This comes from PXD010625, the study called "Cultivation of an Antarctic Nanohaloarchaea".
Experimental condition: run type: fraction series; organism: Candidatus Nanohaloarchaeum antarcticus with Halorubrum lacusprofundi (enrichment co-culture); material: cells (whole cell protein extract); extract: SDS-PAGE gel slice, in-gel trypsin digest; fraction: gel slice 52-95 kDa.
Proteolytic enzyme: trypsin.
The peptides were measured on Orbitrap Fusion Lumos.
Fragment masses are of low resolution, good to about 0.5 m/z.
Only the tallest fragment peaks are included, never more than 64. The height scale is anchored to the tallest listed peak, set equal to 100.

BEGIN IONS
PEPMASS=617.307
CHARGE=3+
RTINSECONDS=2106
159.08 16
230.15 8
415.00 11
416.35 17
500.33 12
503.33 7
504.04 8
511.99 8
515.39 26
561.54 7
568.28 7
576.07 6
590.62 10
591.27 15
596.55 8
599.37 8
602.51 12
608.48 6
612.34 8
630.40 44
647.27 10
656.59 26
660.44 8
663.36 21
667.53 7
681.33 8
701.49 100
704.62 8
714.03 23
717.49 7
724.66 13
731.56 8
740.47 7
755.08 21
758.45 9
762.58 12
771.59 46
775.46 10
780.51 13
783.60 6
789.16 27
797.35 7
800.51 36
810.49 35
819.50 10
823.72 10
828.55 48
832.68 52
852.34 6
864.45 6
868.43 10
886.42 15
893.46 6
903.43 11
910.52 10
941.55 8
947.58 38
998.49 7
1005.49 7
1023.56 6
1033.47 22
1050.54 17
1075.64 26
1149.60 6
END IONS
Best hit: WSEDEKGFVAE(cam)VLQR
ID confidence: likely
Next best: WSEDEKGFAVE(cam)VLQR (unlikely)
These differ by one swap of neighbours.
Fragment annotation, assuming the first: 159.08 (imm. W); 416.35 (y3); 500.33 (b4-H2O); 515.39 (y4); 602.51 (y10²⁺); 647.27 (b5); 701.49 (y5); 724.66 (y12²⁺); 758.45 (b6-NH3); 775.46 (b6); 789.16 (y13²⁺); 823.72 (y14-H2O²⁺); 832.68 (y14²⁺); 1075.64 (y9); 1149.60 (b10)